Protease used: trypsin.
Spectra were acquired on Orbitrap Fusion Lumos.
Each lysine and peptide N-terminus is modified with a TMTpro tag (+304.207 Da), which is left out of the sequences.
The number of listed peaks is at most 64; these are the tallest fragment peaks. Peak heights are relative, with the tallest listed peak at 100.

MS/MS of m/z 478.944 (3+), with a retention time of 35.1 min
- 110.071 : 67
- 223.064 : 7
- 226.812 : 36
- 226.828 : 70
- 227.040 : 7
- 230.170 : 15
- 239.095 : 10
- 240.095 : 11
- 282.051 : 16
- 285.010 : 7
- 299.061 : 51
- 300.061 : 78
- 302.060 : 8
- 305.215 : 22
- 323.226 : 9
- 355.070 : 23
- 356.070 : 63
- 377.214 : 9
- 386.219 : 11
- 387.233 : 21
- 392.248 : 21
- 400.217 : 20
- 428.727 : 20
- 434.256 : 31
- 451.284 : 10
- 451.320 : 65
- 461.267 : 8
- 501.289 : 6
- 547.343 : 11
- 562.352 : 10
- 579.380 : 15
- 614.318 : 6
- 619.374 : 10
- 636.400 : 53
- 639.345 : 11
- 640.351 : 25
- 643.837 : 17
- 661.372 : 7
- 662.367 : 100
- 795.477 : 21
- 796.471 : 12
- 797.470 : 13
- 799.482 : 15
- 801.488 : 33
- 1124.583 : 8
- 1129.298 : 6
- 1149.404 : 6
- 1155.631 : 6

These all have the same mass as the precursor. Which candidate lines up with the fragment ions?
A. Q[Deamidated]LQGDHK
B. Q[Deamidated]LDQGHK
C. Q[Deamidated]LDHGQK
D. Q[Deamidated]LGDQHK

C fits best. Number of matched b and y ions: 4 for A, 6 for B, 10 for C and 4 for D.

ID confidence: very high
Ion assignments:
451.320  y1
579.380  y2
636.400  y3
387.233  y4 2+
501.289  y6 2+
434.256  b1
547.343  b2
662.367  b3
400.217  b4 2+
428.727  b5 2+
562.352  y2-NH3
619.374  y3-NH3
110.071  imm H
305.215  intact tag